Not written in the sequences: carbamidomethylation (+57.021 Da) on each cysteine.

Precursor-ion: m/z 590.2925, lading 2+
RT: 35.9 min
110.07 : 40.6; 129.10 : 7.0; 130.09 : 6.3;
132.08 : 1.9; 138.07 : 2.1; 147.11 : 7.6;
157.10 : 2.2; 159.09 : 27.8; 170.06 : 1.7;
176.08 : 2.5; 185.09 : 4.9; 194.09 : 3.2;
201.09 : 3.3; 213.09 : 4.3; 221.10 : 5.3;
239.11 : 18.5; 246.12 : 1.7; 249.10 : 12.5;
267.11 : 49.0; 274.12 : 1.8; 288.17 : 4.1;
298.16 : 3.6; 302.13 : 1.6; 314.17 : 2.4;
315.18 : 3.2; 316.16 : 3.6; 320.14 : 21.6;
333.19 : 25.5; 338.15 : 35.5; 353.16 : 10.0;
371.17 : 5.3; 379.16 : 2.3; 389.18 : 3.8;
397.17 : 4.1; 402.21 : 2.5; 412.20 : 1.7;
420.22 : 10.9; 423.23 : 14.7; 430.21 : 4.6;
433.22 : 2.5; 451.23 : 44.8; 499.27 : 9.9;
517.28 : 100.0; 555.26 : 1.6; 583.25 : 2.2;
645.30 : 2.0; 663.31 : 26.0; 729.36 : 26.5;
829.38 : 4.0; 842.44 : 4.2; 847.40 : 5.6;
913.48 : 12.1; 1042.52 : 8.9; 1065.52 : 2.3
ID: HEAIPDPSWK
How sure: 99%
Precursor error: -1.3 ppm
Share of listed intensity explained: 93%
Backbone bonds with an ion: 8 of 9
Source protein: D-amino-acid oxidase (DAO, P14920)
Taxon: Homo sapiens
Precursor neutral mass: 1178.570 Da
Residues the ladder does not order: P5-D6
Peak labels: 147.11: y1, 333.19: y2, 420.22: y3, 517.28: y4, 729.36: y6, 842.44: y7, 913.48: y8, 1042.52: y9, 267.11: b2, 338.15: b3, 451.23: b4, 663.31: b6, 847.40: b8, 129.10: y1-H2O, 130.09: y1-NH3, 315.18: y2-H2O, 316.16: y2-NH3, 402.21: y3-H2O, 499.27: y4-H2O, 249.10: b2-H2O, 320.14: b3-H2O, 433.22: b4-H2O, 645.30: b6-H2O, 829.38: b8-H2O, 239.11: a2, 423.23: a4, 157.10: internal-PS-CO, 185.09: internal-PS, 201.09: internal-EA, 213.09: internal-PD, 246.12: internal-SW-CO, 274.12: internal-SW, 314.17: internal-EAI, 353.16: internal-PSW-H2O, 371.17: internal-PSW, 397.17: internal-PDPS, 583.25: internal-PDPSW, 110.07: immonium H, 159.09: immonium W

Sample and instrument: Sample from Homo sapiens. Fragmented using HCD.